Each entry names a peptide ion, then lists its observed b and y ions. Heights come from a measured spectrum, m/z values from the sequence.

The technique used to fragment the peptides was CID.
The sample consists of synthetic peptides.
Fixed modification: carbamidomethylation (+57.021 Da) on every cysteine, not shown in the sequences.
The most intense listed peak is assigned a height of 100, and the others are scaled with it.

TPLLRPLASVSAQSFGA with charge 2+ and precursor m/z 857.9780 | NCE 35
294.145, 1 "y3"
312.192, 1 "b3"
381.177, 1 "y4"
425.276, 3 "b4"
475.295, 1 "b9^2+"
509.235, 1 "y5"
524.829, 1 "b10^2+"
568.345, 3 "b11^2+"
580.273, 3 "y6"
581.377, 27 "b5"
667.305, 19 "y7"
702.386, 3 "y14^2+"
711.409, 4 "b14^2+"
766.373, 4 "y8"
784.943, 2 "b15^2+"
791.514, 16 "b7"
807.454, 4 "y16^2+"
813.454, 100 "b16^2+"
862.551, 8 "b8"
924.442, 4 "y10"
949.583, 8 "b9"
1037.526, 1 "y11"
1048.651, 46 "b10"
1134.579, 19 "y12"
1135.683, 19 "b11"
1206.720, 1 "b12"
1290.680, 7 "y13"
1334.779, 1 "b13"
1403.764, 2 "y14"
1421.811, 1 "b14"
1516.848, 1 "y15"
1568.880, 1 "b15"
1613.901, 1 "y16"
1625.901, 1 "b16"

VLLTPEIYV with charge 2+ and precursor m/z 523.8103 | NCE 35
213.160, 10 "b2"
281.150, 55 "y2"
326.244, 9 "b3"
394.234, 6 "y3"
427.292, 76 "b4"
524.344, 2 "b5"
620.329, 100 "y5"
653.387, 7 "b6"
721.377, 15 "y6"
766.471, 90 "b7"
834.461, 12 "y7"
929.534, 46 "b8"
947.545, 1 "y8"

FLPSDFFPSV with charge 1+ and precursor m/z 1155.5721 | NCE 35
358.213, 1 "b3"
445.245, 1 "b4"
449.239, 9 "y4"
560.271, 5 "b5"
596.308, 2 "y5"
707.340, 11 "b6"
711.335, 1 "y6"
798.367, 1 "y7"
854.408, 100 "b7"
895.420, 71 "y8"
951.461, 4 "b8"
1008.504, 1 "y9"
1038.493, 6 "b9"